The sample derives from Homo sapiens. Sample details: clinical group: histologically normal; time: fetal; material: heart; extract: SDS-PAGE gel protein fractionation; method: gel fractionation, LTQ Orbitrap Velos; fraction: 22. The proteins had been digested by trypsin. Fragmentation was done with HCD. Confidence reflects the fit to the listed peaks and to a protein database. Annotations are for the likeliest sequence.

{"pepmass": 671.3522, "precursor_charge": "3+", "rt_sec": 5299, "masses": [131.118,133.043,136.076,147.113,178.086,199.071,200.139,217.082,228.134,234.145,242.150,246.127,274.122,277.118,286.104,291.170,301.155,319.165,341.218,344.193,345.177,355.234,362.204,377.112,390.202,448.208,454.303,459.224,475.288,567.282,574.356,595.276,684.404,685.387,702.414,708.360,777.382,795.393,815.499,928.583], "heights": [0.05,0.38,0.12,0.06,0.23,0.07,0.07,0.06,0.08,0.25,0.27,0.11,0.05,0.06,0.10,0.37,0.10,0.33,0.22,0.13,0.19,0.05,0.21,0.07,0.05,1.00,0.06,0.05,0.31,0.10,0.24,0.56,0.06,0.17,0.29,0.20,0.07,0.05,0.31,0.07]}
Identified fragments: 147.113: y1 +K, 234.145: y2 +S, 362.204: y3 +Q, 475.288: y4 +L, 574.356: y5 +V, 702.414: y6 +Q, 815.499: y7 +I, 928.583: y8 +I, 319.165: b2 +[+42.0106]-YL, 448.208: b3 +E, 595.276: b4 +F, 708.360: b5 +I, 795.393: b6 +S, 344.193: y3-H2O, 345.177: y3-NH3, 684.404: y6-H2O, 685.387: y6-NH3, 301.155: b2-H2O, 777.382: b6-H2O, 178.086: a1, 291.170: a2, 567.282: a4, 199.071: internal SE-H2O, 200.139: internal QV-CO, 217.082: internal SE, 228.134: internal QV, 242.150: internal IQ, 246.127: internal C[+57.0215]I-CO, 274.122: internal C[+57.0215]I, 277.118: internal EF, 341.218: internal IQV, 355.234: internal IIQ, 377.112: internal SEC[+57.0215], 390.202: internal LEF, 454.303: internal IIQV, 133.043: immonium C(cam), 136.076: immonium Y
Hits:
- [+42.0106]-YLEFISEC[+57.0215]IIQVLQSK (0.99)
Chemical formula: C92H146N20O28S
Calculated mass: 2011.0336 Da
Precursor mass error: +0.6 ppm
Share of listed intensity explained: 97%
Protein: Myoglobin (MB, P02144)
Position in protein: 104-119
Measured neutral mass: 2011.035 Da
Residues the ladder does not order: Y1-L2, E7-C8